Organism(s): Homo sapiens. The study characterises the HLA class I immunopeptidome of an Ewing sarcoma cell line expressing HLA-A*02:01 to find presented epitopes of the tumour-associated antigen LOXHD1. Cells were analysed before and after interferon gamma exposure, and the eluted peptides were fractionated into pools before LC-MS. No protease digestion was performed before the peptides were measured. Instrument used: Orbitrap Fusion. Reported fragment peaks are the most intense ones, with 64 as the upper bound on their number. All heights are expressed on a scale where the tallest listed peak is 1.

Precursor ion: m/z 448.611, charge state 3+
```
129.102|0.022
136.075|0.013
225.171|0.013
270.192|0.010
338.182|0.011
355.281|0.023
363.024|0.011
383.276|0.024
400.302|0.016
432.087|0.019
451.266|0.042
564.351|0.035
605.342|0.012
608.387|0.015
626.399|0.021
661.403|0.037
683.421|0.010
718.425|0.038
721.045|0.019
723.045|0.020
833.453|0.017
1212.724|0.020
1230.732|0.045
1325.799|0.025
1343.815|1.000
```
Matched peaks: y3 +YRL 451.266 | y4 +L 564.351 | y5 +P 661.403 | y6 +G 718.425 | y7 +D 833.453 | b2 +RL 270.192 | b3 +L 383.276 | b5 +KD 626.399 | b6 +G 683.421 | b10 1212.724 | b5-H2O 608.387 | a3 355.281 | parent 1343.815 | Y immonium 136.075
Candidate sequences:
1. RLLKDGPLYRL [0.99]
Modifications: none; Backbone bonds with an ion: 8 of 10; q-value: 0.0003; From protein: Histone acetyltransferase KAT6A (KAT6A, Q92794); Position in protein: 159-169; Species: Homo sapiens; Residues the ladder does not order: R1-L2, Y9-R10